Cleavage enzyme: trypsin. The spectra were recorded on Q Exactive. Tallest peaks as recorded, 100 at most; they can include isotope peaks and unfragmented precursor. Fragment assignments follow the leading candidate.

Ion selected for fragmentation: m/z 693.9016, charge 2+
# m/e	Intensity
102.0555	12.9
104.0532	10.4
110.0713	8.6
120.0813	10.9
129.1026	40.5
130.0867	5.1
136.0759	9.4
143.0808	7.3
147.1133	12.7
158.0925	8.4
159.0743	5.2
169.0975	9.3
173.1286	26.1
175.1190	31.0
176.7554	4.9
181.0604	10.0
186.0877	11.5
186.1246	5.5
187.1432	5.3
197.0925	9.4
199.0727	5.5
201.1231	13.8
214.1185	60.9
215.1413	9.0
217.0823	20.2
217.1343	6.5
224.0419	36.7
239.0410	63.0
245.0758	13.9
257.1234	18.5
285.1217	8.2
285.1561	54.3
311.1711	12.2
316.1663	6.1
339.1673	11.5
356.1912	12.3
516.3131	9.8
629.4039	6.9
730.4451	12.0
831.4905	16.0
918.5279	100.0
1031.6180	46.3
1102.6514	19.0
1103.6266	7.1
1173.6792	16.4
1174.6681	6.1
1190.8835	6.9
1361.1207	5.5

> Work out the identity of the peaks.
internal AA: 143.0808
y1-NH3: 158.0925
internal IS-CO: 173.1286
y1: 175.1190
internal NA: 186.0877
a2: 186.1246
b2-NH3: 197.0925
internal IS: 201.1231
b2: 214.1185
internal NAA: 257.1234
b3: 285.1561
b4-NH3: 339.1673
b4: 356.1912
y4: 516.3131
y5: 629.4039
y6: 730.4451
y7: 831.4905
y8: 918.5279
y9: 1031.6180
y10: 1102.6514
y11: 1173.6792

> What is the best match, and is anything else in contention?
VNAAISTTLLLDR (prob. 99%)

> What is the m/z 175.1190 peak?
The peak at m/z 175.1190 comes from y1, that is, the last residue (R), charge 1+.